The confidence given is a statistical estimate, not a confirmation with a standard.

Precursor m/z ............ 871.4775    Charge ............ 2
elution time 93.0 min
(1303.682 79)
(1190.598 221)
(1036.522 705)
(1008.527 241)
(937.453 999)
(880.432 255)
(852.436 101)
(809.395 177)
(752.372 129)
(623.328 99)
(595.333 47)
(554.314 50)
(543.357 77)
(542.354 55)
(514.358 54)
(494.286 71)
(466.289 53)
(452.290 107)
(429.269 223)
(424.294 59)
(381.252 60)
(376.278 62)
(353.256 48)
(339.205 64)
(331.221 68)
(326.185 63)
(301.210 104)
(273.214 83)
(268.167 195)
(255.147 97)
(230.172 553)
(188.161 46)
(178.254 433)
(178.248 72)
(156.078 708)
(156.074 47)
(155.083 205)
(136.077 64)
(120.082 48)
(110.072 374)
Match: (+229.16)-TYEEGAGVPGLIAVH (secure)
PTMs: a TMT 6/10/11-plex tag on the N-terminus | Elemental formula: C76[13C]4H125N18[15N]O24 | Calculated mass: 1740.9249 Da | Precursor mass error: +8.9 ppm | Cleavages seen: 13 of 14 | Organism: Desulfitobacterium hafniense | Precursor neutral mass: 1740.940 Da | Order not shown by the fragments: P9-G10
What each peak is:
mz,ion
110.072,immonium H
136.077,immonium Y
155.083,int. PG
156.078,y1
230.172,cleaved tag
255.147,y2
268.167,int. PGL
326.185,y3
331.221,b1
381.252,int. PGLI
452.290,int. PGLIA
466.289,a2
494.286,b2
595.333,a3
623.328,b3
752.372,b4
809.395,b5
852.436,a6
880.432,b6
937.453,b7
1008.527,a8
1036.522,b8
1190.598,b10
1303.682,b11

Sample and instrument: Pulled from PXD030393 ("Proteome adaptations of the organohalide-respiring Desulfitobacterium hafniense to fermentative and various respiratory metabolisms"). Organism(s): Desulfitobacterium hafniense DCB-2. Conditions of this sample: strain: DCB-2; material: cells; extract: OFF-Gel peptide fraction; fraction: 02. Proteins were digested with trypsin. Instrument = Orbitrap Fusion Lumos; fragmentation = HCD.